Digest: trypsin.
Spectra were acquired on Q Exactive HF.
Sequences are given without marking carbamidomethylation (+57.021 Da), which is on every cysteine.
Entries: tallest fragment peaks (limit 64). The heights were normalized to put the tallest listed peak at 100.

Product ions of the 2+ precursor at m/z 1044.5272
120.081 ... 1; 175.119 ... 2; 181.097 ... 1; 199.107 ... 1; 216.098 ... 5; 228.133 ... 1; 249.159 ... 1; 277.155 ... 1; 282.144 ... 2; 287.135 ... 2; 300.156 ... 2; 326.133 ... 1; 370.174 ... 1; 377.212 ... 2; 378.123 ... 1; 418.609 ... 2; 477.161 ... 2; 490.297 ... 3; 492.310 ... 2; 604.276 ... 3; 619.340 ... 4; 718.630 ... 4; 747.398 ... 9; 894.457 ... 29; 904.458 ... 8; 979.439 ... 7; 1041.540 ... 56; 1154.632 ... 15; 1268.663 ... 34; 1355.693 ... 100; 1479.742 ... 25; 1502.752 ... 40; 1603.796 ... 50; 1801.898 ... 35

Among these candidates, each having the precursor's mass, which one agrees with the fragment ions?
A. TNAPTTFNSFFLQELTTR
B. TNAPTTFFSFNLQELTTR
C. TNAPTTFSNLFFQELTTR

Candidate C, TNAPTTFSNLFFQELTTR. Ion matches (b and y): 12 for A, 11 for B and 15 for C.

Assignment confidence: firm
Fragment annotation:
120.081,F immonium
175.119,y1
181.097,int PT-H2O
199.107,int PT
216.098,b2
228.133,int NL
282.144,int PTT-H2O
287.135,b3
300.156,int PTT
377.212,y3
490.297,y4
619.340,y5
747.398,y6
894.457,y7
1041.540,y8
1154.632,y9
1268.663,y10
1355.693,y11
1502.752,y12
1603.796,y13
1801.898,y15